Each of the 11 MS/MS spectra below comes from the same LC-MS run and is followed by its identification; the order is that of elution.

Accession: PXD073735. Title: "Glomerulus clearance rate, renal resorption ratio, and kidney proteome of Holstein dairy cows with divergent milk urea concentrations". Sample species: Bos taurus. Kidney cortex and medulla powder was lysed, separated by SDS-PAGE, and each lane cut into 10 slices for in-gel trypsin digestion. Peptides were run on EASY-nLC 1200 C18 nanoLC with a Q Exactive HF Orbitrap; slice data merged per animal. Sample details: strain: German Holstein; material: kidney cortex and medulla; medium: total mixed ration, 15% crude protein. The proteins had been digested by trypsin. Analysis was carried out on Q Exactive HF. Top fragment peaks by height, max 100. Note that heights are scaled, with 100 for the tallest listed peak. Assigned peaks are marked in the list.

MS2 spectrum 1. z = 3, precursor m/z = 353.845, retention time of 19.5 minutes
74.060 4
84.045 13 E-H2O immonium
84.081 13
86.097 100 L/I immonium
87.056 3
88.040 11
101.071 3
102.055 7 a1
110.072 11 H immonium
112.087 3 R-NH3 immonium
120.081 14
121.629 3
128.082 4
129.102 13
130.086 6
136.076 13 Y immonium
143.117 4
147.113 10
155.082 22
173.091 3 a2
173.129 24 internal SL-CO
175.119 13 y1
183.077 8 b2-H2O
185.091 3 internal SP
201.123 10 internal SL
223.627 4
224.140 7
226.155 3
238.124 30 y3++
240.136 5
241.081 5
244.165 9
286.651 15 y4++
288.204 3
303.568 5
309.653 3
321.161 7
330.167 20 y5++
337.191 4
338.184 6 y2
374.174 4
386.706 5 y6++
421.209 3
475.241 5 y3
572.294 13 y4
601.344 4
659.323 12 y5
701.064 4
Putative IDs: {"EASLSPHYR": "99%"}

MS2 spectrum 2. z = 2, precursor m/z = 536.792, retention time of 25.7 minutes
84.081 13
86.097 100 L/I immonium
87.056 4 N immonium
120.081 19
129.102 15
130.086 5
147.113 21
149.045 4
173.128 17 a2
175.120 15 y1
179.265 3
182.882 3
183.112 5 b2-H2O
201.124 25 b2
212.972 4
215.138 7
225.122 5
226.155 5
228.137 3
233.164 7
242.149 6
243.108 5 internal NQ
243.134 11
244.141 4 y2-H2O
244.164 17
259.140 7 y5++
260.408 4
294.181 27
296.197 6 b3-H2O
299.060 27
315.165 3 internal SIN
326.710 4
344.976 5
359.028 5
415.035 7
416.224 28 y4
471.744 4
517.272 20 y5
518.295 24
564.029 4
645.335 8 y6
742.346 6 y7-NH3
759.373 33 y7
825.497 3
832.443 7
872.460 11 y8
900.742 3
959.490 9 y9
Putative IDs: {"ISINQTPGSR": "99%"}

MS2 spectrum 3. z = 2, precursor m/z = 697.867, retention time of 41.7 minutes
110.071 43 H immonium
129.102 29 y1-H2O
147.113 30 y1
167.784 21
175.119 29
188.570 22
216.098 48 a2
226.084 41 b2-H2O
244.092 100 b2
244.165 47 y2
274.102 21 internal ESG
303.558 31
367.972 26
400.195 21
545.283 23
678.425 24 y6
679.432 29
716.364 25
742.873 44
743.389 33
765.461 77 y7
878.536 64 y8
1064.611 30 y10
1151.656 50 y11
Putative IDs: {"NESGEISAIIHPK": "99%"}

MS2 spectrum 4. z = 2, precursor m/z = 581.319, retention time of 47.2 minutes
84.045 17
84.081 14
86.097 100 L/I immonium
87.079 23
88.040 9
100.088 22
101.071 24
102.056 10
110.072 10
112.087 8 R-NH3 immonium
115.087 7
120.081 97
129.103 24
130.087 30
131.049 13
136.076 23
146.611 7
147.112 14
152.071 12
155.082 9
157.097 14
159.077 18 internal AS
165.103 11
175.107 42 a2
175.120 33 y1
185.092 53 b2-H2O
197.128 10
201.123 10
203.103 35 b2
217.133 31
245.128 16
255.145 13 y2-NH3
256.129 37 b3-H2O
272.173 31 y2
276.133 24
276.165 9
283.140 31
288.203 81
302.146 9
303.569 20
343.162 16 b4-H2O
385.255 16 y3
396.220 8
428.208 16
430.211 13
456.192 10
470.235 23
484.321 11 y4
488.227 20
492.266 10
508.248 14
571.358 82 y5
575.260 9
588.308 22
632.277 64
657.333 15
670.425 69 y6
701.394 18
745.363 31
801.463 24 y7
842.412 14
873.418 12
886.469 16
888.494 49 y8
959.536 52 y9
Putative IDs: {"TTASMVSVLPR": "99%"}

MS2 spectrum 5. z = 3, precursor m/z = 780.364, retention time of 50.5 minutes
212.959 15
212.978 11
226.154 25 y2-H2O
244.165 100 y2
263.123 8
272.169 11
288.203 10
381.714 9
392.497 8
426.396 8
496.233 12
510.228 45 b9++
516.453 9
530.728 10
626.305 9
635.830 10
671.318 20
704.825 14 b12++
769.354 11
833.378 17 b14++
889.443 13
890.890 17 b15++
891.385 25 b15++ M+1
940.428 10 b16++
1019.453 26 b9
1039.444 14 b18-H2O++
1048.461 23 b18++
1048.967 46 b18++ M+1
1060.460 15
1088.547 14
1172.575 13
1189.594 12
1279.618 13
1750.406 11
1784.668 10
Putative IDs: {"[Gln->pyro-Glu]-QDVSSRPEHFIEQEDVTDPK": "90%"}

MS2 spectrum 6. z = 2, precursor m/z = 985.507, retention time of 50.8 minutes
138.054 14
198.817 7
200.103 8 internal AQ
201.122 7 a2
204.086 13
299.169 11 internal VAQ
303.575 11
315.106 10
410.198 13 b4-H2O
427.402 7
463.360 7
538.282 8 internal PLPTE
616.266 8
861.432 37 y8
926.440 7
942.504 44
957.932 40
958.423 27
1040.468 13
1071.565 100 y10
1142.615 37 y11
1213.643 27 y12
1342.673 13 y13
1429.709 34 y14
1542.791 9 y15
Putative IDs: {"EVAQLSEAAPLPTETQASK": "90%"}

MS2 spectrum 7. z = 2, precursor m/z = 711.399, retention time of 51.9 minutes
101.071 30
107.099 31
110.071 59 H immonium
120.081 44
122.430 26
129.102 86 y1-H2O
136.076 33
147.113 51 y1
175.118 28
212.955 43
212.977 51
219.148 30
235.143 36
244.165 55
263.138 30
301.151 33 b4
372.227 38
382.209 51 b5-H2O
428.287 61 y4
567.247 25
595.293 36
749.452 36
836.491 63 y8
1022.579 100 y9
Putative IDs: {"GSVGVWSAIHPALK": "90%"}

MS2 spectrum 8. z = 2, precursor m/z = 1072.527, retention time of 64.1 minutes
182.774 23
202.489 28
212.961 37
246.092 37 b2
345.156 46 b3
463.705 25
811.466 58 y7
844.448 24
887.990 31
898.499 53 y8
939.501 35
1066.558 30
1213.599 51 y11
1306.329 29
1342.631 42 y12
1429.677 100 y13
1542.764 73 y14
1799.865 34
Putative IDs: {"C[Propionamide]AVGSILSEGEESPSPELIR": "90%"}

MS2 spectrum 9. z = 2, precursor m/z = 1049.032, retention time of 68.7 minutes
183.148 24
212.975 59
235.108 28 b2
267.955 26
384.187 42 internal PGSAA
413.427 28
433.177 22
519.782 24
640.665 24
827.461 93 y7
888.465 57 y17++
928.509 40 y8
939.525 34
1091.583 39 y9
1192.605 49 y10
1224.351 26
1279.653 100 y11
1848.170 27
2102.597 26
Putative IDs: {"SFSPGSAALSTYTPENLLNK": "90%"}

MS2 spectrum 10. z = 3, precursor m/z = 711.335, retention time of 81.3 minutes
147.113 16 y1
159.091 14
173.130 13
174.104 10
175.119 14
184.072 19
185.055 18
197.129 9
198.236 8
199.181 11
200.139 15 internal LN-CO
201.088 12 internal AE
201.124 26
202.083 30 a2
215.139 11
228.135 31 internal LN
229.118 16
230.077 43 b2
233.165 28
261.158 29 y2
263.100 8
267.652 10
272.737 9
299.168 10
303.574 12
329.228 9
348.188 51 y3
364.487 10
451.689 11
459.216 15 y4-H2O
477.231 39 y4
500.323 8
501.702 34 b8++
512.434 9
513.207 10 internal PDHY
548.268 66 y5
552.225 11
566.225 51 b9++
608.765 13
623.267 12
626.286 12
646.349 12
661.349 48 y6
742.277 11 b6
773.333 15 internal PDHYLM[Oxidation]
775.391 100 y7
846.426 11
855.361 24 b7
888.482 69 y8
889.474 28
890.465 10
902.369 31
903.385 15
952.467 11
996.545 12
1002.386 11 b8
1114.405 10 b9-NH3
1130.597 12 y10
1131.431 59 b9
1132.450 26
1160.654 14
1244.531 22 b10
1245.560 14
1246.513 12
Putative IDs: {"NDPDHYLM[Oxidation]ELLNLAESNK": "99%"}

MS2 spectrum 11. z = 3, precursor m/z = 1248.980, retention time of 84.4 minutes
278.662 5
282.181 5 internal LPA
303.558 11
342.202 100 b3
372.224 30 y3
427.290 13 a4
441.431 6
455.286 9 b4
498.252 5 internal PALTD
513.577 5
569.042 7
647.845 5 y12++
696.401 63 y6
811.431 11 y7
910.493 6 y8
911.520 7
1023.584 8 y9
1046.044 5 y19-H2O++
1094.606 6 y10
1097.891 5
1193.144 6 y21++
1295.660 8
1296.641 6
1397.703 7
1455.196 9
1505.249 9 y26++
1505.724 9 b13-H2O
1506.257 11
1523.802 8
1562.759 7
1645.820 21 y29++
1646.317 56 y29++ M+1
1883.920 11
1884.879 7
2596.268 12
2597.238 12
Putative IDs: {"VELLPALTDNYMYLLIDEDTKEAAIVDPVQPQK": "90%"}